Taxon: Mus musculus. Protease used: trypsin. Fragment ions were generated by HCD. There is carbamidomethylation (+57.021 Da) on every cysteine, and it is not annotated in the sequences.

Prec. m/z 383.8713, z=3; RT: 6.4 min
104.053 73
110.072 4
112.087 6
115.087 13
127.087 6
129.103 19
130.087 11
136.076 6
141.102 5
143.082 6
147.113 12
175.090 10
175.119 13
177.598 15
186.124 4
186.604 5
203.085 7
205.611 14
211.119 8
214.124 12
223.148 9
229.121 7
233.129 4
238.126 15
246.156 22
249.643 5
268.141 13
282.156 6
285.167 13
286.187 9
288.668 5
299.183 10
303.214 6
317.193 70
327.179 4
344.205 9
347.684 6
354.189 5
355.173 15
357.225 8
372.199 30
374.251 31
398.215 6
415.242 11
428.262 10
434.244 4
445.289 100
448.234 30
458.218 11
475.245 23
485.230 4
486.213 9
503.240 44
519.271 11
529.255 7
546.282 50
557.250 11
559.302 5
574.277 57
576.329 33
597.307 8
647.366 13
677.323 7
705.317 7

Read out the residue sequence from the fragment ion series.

The precursor's neutral mass is 1148.592 Da, given m/z 383.8713 and charge 3+.

y series (read from the C-terminus; start 19.018, water plus a proton):
y1 147.113: +128.095 = K
y2 303.214: +156.101 = R
y3 374.251: +71.037 = A
y4 445.289: +71.038 = A
y5 576.329: +131.040 = M
y6 647.366: +71.037 = A
How far from the last y ion to MH+? 502.23 = a gap of unknown composition

b-ion series, N-terminus onward, starting at 1.007 (a proton):
b2 285.167: +284.160 = a gap that could be Q + R
b3 372.199: +87.032 = S
b4 503.240: +131.041 = M
b5 574.277: +71.037 = A
b6 705.317: +131.040 = M

Partial sequence: [284.160]SMAMAARK.

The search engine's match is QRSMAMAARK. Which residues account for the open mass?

QR accounts for the 284.160 gap (calc. 284.160).
Its calculated mass is 1148.591 Da, and the precursor gives 1148.592.

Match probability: 99%
Ion assignments: 147.11 = y1 +K, 303.21 = y2 +R, 374.25 = y3 +A, 445.29 = y4 +A, 223.15 = y4^2, 576.33 = y5 +M, 288.67 = y5^2, 647.37 = y6 +A, 285.17 = b2 +QR, 372.20 = b3 +S, 186.60 = b3^2, 503.24 = b4 +M, 574.28 = b5 +A, 705.32 = b6 +M, 129.10 = y1-18, 130.09 = y1-17, 286.19 = y2-17, 357.23 = y3-17, 428.26 = y4-17, 559.30 = y5-17, 268.14 = b2-17, 354.19 = b3-18, 355.17 = b3-17, 177.60 = b3-18^2, 485.23 = b4-18, 486.21 = b4-17, 557.25 = b5-17, 344.21 = a3, 475.25 = a4, 546.28 = a5, 677.32 = a6, 115.09 = internal-AA-28, 143.08 = internal-AA, 175.09 = internal-MA-28, 203.09 = internal-MA, 299.18 = internal-AAR, 104.05 = immonium M, 112.09 = immonium R-17